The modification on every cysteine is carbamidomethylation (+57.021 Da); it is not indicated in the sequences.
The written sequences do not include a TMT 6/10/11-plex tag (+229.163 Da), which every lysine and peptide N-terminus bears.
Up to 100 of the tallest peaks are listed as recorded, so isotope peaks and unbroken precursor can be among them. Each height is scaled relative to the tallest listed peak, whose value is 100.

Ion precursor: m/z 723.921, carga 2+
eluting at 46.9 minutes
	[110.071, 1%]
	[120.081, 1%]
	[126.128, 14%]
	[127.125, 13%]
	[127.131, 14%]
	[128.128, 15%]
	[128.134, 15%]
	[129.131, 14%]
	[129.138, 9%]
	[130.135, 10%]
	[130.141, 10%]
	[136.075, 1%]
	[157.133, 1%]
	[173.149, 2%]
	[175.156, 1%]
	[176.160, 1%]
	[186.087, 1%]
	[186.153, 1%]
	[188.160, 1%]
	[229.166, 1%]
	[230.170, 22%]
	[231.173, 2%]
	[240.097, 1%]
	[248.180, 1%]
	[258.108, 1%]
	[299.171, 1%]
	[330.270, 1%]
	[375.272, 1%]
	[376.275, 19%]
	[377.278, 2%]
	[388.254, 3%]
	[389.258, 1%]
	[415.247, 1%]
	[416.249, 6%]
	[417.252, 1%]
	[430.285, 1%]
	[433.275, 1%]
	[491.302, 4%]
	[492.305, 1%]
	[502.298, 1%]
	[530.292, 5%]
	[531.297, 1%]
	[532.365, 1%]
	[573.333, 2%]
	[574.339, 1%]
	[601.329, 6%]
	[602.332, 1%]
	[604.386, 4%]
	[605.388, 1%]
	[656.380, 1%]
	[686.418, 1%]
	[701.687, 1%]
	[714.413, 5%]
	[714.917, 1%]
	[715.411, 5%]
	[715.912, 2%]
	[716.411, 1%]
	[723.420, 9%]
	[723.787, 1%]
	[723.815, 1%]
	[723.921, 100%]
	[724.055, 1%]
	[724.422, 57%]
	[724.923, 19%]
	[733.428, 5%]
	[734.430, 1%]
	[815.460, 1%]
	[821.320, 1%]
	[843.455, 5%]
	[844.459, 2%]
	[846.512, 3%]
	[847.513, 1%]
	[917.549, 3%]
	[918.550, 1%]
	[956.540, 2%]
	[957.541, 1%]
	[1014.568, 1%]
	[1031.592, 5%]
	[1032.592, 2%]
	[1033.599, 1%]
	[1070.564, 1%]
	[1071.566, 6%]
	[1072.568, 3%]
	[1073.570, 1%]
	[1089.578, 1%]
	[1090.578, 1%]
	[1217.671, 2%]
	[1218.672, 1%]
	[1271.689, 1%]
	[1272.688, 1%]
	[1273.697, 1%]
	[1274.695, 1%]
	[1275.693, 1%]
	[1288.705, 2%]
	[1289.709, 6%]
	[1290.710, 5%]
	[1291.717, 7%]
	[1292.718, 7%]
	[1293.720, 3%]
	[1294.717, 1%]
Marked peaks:
* 376.275 = y1 +K
* 491.302 = y2 +D
* 604.386 = y3 +L
* 733.428 = y4 +E
* 846.512 = y5 +I
* 917.549 = y6 +A
* 1031.592 = y7 +N
* 416.249 = b1 +W
* 530.292 = b2 +N
* 601.329 = b3 +A
* 714.413 = b4 +I
* 843.455 = b5 +E
* 956.540 = b6 +L
* 1071.566 = b7 +D
* 415.247 = y5-NH3^2
* 1014.568 = y7-NH3
* 388.254 = a1
* 502.298 = a2
* 573.333 = a3
* 686.418 = a4
* 815.460 = a5
* 715.411 = p-NH3^2
* 723.921 = p^2
* 186.087 = internal NA
* 299.171 = internal NAI
* 230.170 = tag ion
* 126.128 = tag reporter
* 127.125 = tag reporter
* 127.131 = tag reporter
* 128.128 = tag reporter
* 128.134 = tag reporter
* 129.131 = tag reporter
* 129.138 = tag reporter
* 130.135 = tag reporter
* 130.141 = tag reporter
* 231.173 = tag ion 13C
* 377.278 = y1 13C
* 389.258 = a1 13C
* 417.252 = b1 13C
* 492.305 = y2 13C
* 531.297 = b2 13C
* 574.339 = a3 13C
* 602.332 = b3 13C
* 605.388 = y3 13C
* 715.912 = p-NH3^2 13C
* 716.411 = p-NH3^2 13C2
* 724.422 = p^2 13C
* 724.923 = p^2 13C2
* 734.430 = y4 13C
* 844.459 = b5 13C
* 847.513 = y5 13C
* 918.550 = y6 13C
* 957.541 = b6 13C
* 1032.592 = y7 13C
* 1033.599 = y7 13C2
* 1072.568 = b7 13C
* 1073.570 = b7 13C2
Call: WNAIELDK (near certain, 99%)
Chemical formula: C61[13C]8H109N13[15N]2O18
Theoretical neutral mass: 1445.8284 Da
Intensity explained: 86%
Source protein: Hemocyanin subunit 6 (K4EJG5)
Precursor neutral mass: 1445.827 Da

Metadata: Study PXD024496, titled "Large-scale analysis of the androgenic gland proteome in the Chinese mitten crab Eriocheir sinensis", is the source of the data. Organism(s): Eriocheir sinensis. Sample conditions: material: androgenic gland. The proteins were cleaved with trypsin. Fragment spectra were generated by HCD and measured on Q Exactive HF.